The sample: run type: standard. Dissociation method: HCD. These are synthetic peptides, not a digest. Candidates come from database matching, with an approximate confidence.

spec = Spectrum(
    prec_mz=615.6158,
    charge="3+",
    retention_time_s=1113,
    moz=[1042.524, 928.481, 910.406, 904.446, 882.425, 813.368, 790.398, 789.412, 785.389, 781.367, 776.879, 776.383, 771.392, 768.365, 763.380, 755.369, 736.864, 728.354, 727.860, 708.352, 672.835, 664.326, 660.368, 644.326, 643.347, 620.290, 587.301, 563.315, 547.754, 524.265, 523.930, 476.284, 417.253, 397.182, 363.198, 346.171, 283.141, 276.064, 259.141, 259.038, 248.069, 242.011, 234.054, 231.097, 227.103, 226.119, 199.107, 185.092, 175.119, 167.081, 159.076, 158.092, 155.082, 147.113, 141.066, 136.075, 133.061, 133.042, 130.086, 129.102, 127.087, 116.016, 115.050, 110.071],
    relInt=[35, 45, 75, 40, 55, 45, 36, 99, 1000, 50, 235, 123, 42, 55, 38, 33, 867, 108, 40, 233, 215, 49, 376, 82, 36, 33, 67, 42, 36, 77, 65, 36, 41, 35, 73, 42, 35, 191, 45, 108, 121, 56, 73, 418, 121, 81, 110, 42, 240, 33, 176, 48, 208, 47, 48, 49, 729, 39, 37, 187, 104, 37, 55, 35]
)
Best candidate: DC(+57.02)PGAGNNNREPSISTR (prob. 99%)
Mods: carbamidomethylation on C2
Formula: C71H117N27O29S
Error: +1.3 ppm
Cleavages seen: 12 of 16
Neutral mass: 1843.826 Da
Matched peaks:
m/z 175.119: y1
m/z 363.198: y3
m/z 476.284: y4
m/z 563.315: y5
m/z 660.368: y6
m/z 789.412: y7
m/z 587.301: y10^2
m/z 644.326: y11^2
m/z 672.835: y12^2
m/z 708.352: y13^2
m/z 736.864: y14^2
m/z 785.389: y15^2
m/z 523.930: y15^3
m/z 276.064: b2
m/z 158.092: y1-NH3
m/z 259.141: y2-NH3
m/z 346.171: y3-NH3
m/z 643.347: y6-NH3
m/z 771.392: y7-H2O
m/z 928.481: y8-NH3
m/z 1042.524: y9-NH3
m/z 664.326: y12-NH3^2
m/z 727.860: y14-H2O^2
m/z 728.354: y14-NH3^2
m/z 776.383: y15-H2O^2
m/z 776.879: y15-NH3^2
m/z 248.069: a2
m/z 127.087: internal-PG-CO
m/z 155.082: internal-PG
m/z 167.081: internal-PS-H2O
m/z 185.092: internal-PS
m/z 199.107: internal-EP-CO
m/z 226.119: internal-PGA
m/z 227.103: internal-EP
m/z 283.141: internal-PGAG
m/z 397.182: internal-PGAGN
m/z 133.042: immonium C(cam)
m/z 524.265: y15^3 13C